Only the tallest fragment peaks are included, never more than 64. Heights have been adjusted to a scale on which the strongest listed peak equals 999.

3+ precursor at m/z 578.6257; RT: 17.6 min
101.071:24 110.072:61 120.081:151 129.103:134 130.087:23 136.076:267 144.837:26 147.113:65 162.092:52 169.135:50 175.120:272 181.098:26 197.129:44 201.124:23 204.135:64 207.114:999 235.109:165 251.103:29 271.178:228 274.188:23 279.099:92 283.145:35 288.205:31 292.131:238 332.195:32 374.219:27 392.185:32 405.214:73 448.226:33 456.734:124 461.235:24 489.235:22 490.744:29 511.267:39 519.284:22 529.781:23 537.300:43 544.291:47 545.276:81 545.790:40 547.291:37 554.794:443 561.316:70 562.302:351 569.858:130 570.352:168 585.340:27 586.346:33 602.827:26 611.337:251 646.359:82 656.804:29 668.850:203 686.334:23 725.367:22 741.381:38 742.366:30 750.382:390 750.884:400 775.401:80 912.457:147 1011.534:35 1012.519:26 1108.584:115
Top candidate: SFYDLPVHEGKEGQK - 99%
Chemical formula: C78H116N20O25
Precursor error: +7.6 ppm
Backbone bonds with an ion: 11 of 14
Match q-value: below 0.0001
Protein match: Exo-alpha-sialidase (DEACI_2063, A0A8S0Y4R9)
Location: 447-461
Assigned peaks:
101.071 24 immonium Q
110.072 61 immonium H
120.081 151 immonium F
129.103 134 y1-H2O
130.087 23 y1-NH3
136.076 267 immonium Y
144.837 26 n/a
147.113 65 y1
162.092 52 n/a
169.135 50 PV-CO internal
175.120 272 n/a
181.098 26 n/a
197.129 44 PV internal
201.124 23 n/a
204.135 64 n/a
207.114 999 a2
235.109 165 b2
251.103 29 YD-CO internal
271.178 228 n/a
274.188 23 n/a
279.099 92 YD internal
283.145 35 n/a
288.205 31 n/a
292.131 238 n/a
332.195 32 y3
374.219 27 n/a
392.185 32 YDL internal
405.214 73 n/a
448.226 33 y8-NH3²⁺
456.734 124 y8²⁺
461.235 24 y4
489.235 22 YDLP internal
490.744 29 n/a
511.267 39 n/a
519.284 22 n/a
529.781 23 n/a
537.300 43 n/a
544.291 47 n/a
545.276 81 n/a
545.790 40 y10-H2O²⁺
547.291 37 n/a
554.794 443 y10²⁺
561.316 70 n/a
562.302 351 n/a
569.858 130 n/a
570.352 168 n/a
585.340 27 n/a
586.346 33 n/a
602.827 26 y11-NH3²⁺
611.337 251 y11²⁺
646.359 82 y6
656.804 29 n/a
668.850 203 y12²⁺
686.334 23 n/a
725.367 22 n/a
741.381 38 y13-H2O²⁺
742.366 30 n/a
750.382 390 y13²⁺
750.884 400 y13²⁺ 13C
775.401 80 y7
912.457 147 y8
1011.534 35 y9
1012.519 26 n/a
1108.584 115 y10

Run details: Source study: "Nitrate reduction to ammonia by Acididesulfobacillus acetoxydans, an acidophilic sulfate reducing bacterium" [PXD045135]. The analysed material came from Acididesulfobacillus acetoxydans. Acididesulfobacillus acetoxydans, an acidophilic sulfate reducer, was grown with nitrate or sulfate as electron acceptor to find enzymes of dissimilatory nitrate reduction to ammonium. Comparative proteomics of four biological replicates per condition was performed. Sample conditions: strain: DSM 29876; material: cells; medium: anoxic basal medium with glycerol and yeast extract; time: mid-exponential phase; treatment: sulfate as electron acceptor (20 mM sulfate). Digestion enzyme: trypsin. Precursors were fragmented using HCD; instrument: Orbitrap Exploris 480.